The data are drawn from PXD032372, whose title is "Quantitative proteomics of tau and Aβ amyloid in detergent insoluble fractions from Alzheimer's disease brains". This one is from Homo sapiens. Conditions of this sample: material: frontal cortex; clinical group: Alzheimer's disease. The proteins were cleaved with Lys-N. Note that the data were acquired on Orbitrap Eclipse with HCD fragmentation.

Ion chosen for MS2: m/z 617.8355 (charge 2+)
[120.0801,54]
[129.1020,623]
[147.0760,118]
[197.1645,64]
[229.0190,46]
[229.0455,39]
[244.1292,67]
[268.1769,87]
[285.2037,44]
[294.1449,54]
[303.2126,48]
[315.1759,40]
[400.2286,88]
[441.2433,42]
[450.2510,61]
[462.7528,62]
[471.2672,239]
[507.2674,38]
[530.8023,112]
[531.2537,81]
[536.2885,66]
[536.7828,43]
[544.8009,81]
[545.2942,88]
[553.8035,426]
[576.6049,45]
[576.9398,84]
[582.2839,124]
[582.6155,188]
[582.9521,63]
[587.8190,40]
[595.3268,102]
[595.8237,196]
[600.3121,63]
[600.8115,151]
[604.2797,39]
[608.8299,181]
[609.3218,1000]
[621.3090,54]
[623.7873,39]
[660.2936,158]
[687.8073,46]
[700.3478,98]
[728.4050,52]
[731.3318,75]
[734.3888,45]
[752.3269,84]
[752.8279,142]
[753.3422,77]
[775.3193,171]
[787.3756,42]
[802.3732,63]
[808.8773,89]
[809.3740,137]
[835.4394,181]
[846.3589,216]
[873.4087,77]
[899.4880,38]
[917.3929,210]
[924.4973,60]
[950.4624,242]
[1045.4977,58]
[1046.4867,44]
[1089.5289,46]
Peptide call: KRDTINGRFQ, 0.99
Elemental formula: C52H87N19O16
Calculated mass: 1233.6578 Da
Precursor mass error: -1.1 ppm
Intensity explained: 38%
Cleavages seen: 8 of 9
Species: Homo sapiens
Observed mass: 1233.656 Da
Stretches of unproven order: K1-R2
Assigned peaks: 120.0801 [imm. F]; 147.0760 [y(1)]; 268.1769 [b(2)-NH3]; 285.2037 [b(2)]; 294.1449 [y(2)]; 400.2286 [b(3)]; 450.2510 [y(3)]; 462.7528 [b(8)-NH3^2+]; 471.2672 [b(8)^2+]; 507.2674 [y(4)]; 536.2885 [b(9)-NH3^2+]; 544.8009 [b(9)^2+]; 604.2797 [y(5)-NH3]; 608.8299 [p-H2O^2+]; 609.3218 [p-NH3^2+]; 621.3090 [y(5)]; 728.4050 [b(6)]; 734.3888 [y(6)]; 835.4394 [y(7)]; 924.4973 [b(8)-NH3]; 950.4624 [y(8)]